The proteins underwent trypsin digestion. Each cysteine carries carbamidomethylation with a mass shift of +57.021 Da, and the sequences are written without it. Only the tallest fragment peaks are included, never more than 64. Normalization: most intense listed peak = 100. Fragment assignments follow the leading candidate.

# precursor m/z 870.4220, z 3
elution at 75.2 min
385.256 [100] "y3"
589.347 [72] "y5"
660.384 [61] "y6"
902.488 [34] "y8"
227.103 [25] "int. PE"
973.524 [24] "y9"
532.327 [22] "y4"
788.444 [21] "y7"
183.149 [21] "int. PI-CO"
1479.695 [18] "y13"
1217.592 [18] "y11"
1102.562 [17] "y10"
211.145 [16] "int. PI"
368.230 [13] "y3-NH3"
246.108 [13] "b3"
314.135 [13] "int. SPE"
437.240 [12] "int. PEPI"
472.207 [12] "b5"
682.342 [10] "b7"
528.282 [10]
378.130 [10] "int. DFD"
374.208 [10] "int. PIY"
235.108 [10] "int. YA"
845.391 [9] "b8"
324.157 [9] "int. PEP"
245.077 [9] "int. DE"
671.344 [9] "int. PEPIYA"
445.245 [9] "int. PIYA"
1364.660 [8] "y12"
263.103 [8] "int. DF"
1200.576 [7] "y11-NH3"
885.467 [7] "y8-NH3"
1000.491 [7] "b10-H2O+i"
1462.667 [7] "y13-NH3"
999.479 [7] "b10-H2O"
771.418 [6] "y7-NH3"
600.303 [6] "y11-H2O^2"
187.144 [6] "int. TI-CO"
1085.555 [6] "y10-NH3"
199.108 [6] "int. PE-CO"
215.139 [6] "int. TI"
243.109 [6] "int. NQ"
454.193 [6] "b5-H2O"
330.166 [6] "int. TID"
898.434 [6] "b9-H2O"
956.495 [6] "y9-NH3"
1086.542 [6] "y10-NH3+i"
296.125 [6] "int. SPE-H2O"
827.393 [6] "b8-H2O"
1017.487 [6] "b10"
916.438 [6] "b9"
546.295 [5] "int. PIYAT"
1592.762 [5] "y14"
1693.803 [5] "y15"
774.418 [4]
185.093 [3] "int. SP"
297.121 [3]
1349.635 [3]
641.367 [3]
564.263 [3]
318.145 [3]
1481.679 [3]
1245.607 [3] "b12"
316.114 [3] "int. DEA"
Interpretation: SASPEPIYATIDFDEANQAGFPLR 99%
PTMs: none
Monoisotopic mass: 2608.2445 Da
Error: -0.1 ppm
Explained intensity: 96%
Bonds covered: 17 of 23
Protein match: Cag pathogenicity island protein CagA (CagA, A0A097ZNM1)
Protein positions: 953-976
Neutral mass: 2608.244 Da